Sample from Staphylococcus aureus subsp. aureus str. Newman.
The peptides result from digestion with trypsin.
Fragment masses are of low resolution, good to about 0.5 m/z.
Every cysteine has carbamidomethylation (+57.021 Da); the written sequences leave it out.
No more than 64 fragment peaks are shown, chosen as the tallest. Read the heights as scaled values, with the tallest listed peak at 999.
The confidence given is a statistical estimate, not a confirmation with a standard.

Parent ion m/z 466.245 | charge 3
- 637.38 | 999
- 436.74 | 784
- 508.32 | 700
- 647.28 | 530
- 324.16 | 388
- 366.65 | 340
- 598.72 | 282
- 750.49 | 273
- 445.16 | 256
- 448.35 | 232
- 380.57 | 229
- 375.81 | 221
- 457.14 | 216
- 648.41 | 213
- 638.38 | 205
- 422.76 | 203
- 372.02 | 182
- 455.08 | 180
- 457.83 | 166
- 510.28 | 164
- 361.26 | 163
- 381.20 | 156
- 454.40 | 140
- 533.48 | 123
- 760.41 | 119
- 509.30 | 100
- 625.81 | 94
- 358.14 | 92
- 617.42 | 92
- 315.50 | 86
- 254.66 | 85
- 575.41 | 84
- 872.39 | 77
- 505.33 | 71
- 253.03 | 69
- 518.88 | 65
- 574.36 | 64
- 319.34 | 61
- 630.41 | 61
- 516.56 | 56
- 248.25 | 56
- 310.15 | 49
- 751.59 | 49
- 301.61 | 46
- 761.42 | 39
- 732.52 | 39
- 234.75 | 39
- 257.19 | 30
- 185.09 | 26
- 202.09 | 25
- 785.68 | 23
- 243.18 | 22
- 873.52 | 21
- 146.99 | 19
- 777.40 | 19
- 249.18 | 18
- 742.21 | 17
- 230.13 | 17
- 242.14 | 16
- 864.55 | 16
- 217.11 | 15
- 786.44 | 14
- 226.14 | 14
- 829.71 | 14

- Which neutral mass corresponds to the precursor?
  Taking the proton mass 1.00728 off the m/z and then multiplying by 3 gives 1395.713 Da.

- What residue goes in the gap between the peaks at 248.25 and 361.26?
  A difference of 113.01 is observed; it matches leucine or isoleucine (L/I), residue mass 113.08.

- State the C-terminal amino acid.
  That is lysine (K).

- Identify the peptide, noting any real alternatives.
  1. DRNFNIEFITK (near certain, 99%)

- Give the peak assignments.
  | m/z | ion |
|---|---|
| 637.38 | y5 |
| 508.32 | y4 |
| 647.28 | b5 |
| 324.16 | b5^2 |
| 750.49 | y6 |
| 445.16 | b7^2 |
| 380.57 | b6^2 |
| 375.81 | y6^2 |
| 648.41 | b5+i |
| 638.38 | y5+i |
| 361.26 | y3 |
| 760.41 | b6 |
| 509.30 | y4+i |
| 625.81 | b10^2 |
| 358.14 | a3 |
| 254.66 | y4^2 |
| 575.41 | b9^2 |
| 872.39 | b7-NH3 |
| 518.88 | b8^2 |
| 319.34 | y5^2 |
| 248.25 | y2 |
| 310.15 | y5-H2O^2 |
| 751.59 | y6+i |
| 761.42 | b6+i |
| 873.52 | b7-NH3+i |
| 864.55 | y7 |

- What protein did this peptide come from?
  DNA-directed RNA polymerase subunit epsilon (rpoY, Q931U1), residues 40 to 50.

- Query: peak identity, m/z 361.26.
  The identity of the m/z 361.26 peak is y3: the last 3 residues (ITK), charge 1+.

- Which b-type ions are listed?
  b5, b6, b7, b8, b9 and b10.